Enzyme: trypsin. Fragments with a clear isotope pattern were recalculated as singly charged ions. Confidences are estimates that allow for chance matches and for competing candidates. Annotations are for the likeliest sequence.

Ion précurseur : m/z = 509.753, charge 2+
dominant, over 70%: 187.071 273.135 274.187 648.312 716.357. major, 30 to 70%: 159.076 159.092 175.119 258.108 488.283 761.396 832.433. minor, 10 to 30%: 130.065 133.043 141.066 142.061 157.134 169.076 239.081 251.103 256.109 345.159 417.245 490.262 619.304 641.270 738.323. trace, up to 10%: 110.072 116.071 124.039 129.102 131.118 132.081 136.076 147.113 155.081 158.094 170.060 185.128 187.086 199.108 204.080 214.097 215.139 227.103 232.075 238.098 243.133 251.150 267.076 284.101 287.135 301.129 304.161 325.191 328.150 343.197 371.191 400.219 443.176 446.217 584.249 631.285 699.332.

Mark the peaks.
y1 +R	175.119
y2 +E	304.161
y3 +L	417.245
y4 +A	488.283
y5 +C(+57.02)	648.312
y6 +L	761.396
y7 +A	832.433
b2 +GE	187.071
b3 +A	258.108
b4 +L	371.191
y1-17	158.094
y2-17	287.135
y3-17	400.219
y5-17	631.285
b6-18	584.249
a2	159.076
a4	343.197
internal AL-28	157.134
internal AL	185.128
internal C(+57.02)A-28	204.080
internal LE-28	215.139
internal C(+57.02)A	232.075
internal LE	243.133
internal ALC(+57.02)	345.159
immonium C(cam)	133.043

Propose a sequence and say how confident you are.
GEALC(+57.02)ALER - 99%

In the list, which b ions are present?
b2, b3 and b4.

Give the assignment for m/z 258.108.
That's b3 at m/z 258.108, in other words the first 3 residues (GEA), charge 1+.